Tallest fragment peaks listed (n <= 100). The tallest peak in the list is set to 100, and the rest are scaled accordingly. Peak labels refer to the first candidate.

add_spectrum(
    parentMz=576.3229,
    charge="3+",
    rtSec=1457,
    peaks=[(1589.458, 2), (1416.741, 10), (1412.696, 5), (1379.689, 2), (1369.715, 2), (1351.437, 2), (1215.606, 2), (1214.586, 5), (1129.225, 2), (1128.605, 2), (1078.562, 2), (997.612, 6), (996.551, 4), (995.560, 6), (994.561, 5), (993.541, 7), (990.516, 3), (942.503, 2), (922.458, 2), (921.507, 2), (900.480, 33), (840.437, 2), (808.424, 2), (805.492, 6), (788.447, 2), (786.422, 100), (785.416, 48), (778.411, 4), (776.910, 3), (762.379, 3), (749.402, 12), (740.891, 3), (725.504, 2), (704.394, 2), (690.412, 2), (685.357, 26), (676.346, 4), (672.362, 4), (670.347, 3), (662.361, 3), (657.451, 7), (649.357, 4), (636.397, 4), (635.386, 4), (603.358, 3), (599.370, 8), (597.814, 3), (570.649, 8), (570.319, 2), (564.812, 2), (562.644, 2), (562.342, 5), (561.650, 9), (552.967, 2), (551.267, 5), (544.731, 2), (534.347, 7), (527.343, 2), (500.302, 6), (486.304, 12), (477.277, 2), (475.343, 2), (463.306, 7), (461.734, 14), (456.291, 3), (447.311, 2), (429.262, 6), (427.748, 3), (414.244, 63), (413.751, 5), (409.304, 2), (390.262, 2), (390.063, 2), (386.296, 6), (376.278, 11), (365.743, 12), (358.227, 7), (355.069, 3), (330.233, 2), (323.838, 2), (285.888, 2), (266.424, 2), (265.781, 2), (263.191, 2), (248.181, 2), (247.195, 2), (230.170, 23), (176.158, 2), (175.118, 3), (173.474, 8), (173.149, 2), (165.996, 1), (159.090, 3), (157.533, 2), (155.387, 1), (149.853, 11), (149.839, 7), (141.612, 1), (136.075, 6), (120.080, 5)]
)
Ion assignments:
| m/z | ion |
|---|---|
| 376.278 | y1 +K[TMT6plex] |
| 463.306 | y2 +S |
| 534.347 | y3 +A |
| 635.386 | y4 +T |
| 805.492 | y6 +VA |
| 942.503 | y7 +D[Cation:Na] |
| 1128.605 | y8 +W |
| 1369.715 | y11 +AAV |
| 685.357 | y11^2 |
| 358.227 | b1 +[TMT6plex]-Q |
| 429.262 | b2 +A |
| 500.302 | b3 +A |
| 599.370 | b4 +V |
| 922.458 | b6 +WD[Cation:Na] |
| 330.233 | a1 |
| 570.319 | precursor-H2O^3 |
| 570.649 | precursor-NH3^3 |
| 159.090 | immonium W |
| 230.170 | intact tag |
Match: [TMT6plex]-QAAVWDVATASK[TMT6plex] and a sodium ion in place of a proton (+21.982 Da), position not fixed by the fragments
Estimated confidence: fairly confident
Could also be: none
Source protein: Ion transport domain-containing protein (CHLRE_10g434600v5, A0A2K3DA34)
Organism: Chlamydomonas reinhardtii
Measured neutral mass: 1725.947 Da

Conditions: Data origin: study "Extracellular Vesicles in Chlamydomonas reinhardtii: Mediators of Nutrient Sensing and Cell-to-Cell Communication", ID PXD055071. The sample was prepared from Chlamydomonas reinhardtii. Conditions of this sample: material: extracellular vesicles from culture medium. Peptides were generated by digestion with trypsin. Run on Orbitrap Fusion, fragmented with HCD.